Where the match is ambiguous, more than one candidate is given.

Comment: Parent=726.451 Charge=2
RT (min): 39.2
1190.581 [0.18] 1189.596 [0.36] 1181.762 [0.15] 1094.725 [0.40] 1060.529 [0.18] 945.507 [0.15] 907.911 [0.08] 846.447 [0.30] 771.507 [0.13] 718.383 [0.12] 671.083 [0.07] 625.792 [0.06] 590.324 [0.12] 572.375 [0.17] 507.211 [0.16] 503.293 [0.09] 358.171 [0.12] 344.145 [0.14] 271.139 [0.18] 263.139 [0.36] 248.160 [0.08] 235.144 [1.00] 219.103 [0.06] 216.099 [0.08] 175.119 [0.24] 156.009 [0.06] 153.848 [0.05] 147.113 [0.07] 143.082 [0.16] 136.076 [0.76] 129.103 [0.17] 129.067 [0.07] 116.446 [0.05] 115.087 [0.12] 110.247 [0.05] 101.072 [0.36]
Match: AAQSPLLAKPVKTK
Match confidence: 0.99
Elemental formula: C66H118N18O18
Theoretical neutral mass: 1450.8871 Da
Bonds covered: 7 of 13
Protein's organism: Leishmania tarentolae
Annotation:
  101.072 immonium Q
  115.087 a2+
  129.103 y1-H2O+
  143.082 b2+
  147.113 y1+
  248.160 y2+
  271.139 b3+
  358.171 b4+
  572.375 y5+
  771.507 y7+
  1094.725 y10+
  1181.762 y11+
Probable second peptide in the scan: YVEDVQQSAKER (2+, m/z 726.36): y1+ 175.119, b2+ 263.139, y4+ 503.293, b4+ 507.211, y5+ 590.324, y6+ 718.383, y7+ 846.447, y8+ 945.507

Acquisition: Organisms in this study: Leishmania tarentolae and Trypanosoma cruzi cruzi. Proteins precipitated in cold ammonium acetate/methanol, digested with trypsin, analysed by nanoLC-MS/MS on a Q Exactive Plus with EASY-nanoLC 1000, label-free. Protease: trypsin. Fragmentation | HCD.